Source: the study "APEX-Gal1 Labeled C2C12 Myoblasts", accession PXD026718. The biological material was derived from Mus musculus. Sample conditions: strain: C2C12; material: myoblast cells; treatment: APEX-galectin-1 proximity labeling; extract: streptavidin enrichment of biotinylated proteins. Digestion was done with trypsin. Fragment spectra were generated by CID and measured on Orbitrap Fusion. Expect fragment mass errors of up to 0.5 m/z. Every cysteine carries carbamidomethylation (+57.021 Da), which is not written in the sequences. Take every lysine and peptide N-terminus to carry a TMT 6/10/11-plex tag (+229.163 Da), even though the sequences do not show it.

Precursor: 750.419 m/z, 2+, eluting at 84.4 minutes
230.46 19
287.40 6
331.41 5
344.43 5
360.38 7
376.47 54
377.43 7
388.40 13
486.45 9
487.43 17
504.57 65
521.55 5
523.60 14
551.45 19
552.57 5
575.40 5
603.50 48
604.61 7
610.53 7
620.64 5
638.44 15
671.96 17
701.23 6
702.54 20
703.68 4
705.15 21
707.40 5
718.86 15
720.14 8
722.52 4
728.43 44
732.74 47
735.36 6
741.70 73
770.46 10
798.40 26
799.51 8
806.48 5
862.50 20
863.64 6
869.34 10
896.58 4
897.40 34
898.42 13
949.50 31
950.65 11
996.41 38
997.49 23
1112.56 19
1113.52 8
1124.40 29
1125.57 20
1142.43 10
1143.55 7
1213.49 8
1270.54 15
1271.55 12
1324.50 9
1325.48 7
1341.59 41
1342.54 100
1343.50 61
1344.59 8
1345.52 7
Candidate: GTYSCVVQK (0.99)
PTMs: only the fixed ones
Calculated mass: 1498.8219 Da
Intensity explained: 56%
Bond coverage: 8 of 8
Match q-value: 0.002
Measured neutral mass: 1498.823 Da
Order taken from the database: none
Ions assigned: 287.40 b1; 360.38 a2; 376.47 y1; 377.43 y1+i; 388.40 b2; 486.45 y2-H2O; 487.43 y2-NH3; 504.57 y2; 551.45 b3; 552.57 b3+i; 603.50 y3; 604.61 y3+i; 638.44 b4; 702.54 y4; 703.68 y4+i; 741.70 prec-H2O²⁺; 770.46 a5; 798.40 b5; 799.51 b5+i; 862.50 y5; 863.64 y5+i; 897.40 b6; 898.42 b6+i; 949.50 y6; 950.65 y6+i; 996.41 b7; 997.49 b7+i; 1112.56 y7; 1113.52 y7+i; 1124.40 b8; 1125.57 b8+i; 1213.49 y8